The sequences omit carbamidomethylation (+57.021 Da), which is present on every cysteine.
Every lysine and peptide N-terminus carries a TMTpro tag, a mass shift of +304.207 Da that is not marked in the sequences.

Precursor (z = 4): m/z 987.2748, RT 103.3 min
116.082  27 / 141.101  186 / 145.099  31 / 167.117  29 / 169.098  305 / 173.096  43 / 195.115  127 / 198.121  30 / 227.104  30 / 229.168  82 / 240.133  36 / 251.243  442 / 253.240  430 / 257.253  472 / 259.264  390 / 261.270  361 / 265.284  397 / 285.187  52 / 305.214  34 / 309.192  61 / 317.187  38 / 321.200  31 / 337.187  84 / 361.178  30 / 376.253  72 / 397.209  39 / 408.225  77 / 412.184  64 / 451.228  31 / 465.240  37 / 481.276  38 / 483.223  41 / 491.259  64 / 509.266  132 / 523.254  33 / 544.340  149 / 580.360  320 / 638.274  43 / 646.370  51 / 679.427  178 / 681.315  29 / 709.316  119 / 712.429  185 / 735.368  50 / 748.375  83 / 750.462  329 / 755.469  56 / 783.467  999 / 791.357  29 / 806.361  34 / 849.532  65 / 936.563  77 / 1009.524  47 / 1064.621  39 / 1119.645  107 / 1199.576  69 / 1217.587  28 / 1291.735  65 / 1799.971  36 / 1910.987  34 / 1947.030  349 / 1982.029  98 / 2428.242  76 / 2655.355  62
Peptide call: APAPAAPPAAATPEPQGEAPPAAATASSEQSVAVKE, 90%
Modifications: only the fixed ones
Theoretical neutral mass: 3945.0617 Da
Intensity explained: 44%
Protein: Brain abundant, membrane attached signal protein 1 (LOC113833947, A0A8C2LTY0)
Residues: 197-232
Ions assigned: 580.360 [y2], 679.427 [y3], 750.462 [y4], 849.532 [y5], 936.563 [y6], 1064.621 [y7], 1947.030 [y17], 1009.524 [y18++], 2655.355 [y24], 376.253 [b1], 544.340 [b3], 712.429 [b5], 783.467 [b6], 1119.645 [b10], 1291.735 [b12], 1799.971 [b17], 1910.987 [b18-H2O], 1982.029 [b19-H2O], 755.469 [a6], 240.133 [APA internal], 337.187 [PAPA internal], 408.225 [PAPAA internal], 412.184 [EPQG internal], 638.274 [PEPQGE internal], 305.214 [tag ion]

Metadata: Species sampled: Cricetulus griseus. Conditions of this sample: run type: fraction series; strain: CHO-K1 GS; material: cells; extract: tryptic peptides, high pH reversed-phase fraction; fraction: fraction 2. Proteins were digested with trypsin. The instrument in this experiment was timsTOF Pro.